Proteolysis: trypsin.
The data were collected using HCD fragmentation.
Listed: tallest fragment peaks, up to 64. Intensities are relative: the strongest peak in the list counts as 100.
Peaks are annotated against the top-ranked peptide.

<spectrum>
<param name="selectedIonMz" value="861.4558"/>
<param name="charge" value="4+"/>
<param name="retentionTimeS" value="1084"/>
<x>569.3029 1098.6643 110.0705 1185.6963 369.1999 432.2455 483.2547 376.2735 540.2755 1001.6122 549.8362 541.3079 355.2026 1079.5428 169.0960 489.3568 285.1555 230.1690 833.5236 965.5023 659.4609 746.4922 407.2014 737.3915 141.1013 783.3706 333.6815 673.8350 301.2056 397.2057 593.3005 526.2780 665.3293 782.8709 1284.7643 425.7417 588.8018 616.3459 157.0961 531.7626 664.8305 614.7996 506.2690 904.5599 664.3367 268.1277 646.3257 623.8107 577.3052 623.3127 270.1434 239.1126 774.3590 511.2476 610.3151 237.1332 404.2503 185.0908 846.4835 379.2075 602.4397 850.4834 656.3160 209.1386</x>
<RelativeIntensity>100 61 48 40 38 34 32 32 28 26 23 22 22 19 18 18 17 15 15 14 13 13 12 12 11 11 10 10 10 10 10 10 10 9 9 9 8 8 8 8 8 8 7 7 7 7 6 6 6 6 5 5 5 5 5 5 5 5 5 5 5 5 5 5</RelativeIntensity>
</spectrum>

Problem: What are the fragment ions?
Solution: 376.2735 is y1 +K(+229.16), 489.3568 is y2 +I, 602.4397 is y3 +L, 659.4609 is y4 +G, 746.4922 is y5 +S, 833.5236 is y6 +S, 904.5599 is y7 +A, 1001.6122 is y8 +P, 1098.6643 is y9 +P, 549.8362 is y9^2, 1185.6963 is y10 +S, 1284.7643 is y11 +V, 301.2056 is b1 +(+229.16)-A, 432.2455 is b2 +M, 569.3029 is b3 +H, 285.1555 is b3^2, 333.6815 is b4^2 +P, 737.3915 is b5 +A, 369.1999 is b5^2, 850.4834 is b6 +L, 425.7417 is b6^2, 965.5023 is b7 +D, 483.2547 is b7^2, 1079.5428 is b8 +N, 540.2755 is b8^2, 588.8018 is b9^2 +P, 531.7626 is b8-NH3^2, 623.3127 is b10-H2O^2, 673.8350 is b11-H2O^2, 782.8709 is b13-H2O^2, 783.3706 is b13-NH3^2, 404.2503 is a2, 541.3079 is a3, 141.1013 is int. PA-CO, 157.0961 is int. PS-CO, 169.0960 is int. PA, 185.0908 is int. PS, 209.1386 is int. HV-CO, 237.1332 is int. HV, 239.1126 is int. TH, 270.1434 is int. PAT, 397.2057 is int. PALD, 407.2014 is int. PATH, 506.2690 is int. PATHV, 511.2476 is int. PALDN, 593.3005 is int. PATHVS, 110.0705 is imm. H, 230.1690 is whole tag, 623.8107 is b10-H2O^2 isotope

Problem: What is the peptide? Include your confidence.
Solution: {"(+229.16)-AMHPALDNPSTMSVAPATHVSPPASSGLIK(+229.16)": "99%"}

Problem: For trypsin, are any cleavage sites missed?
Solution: Zero.

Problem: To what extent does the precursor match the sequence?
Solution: Against the calculated m/z of 861.4611, the error is -6.2 ppm.

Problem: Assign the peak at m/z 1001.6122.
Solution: m/z 1001.6122 is y8: the last 8 residues (PASSGLIK), charge 1+.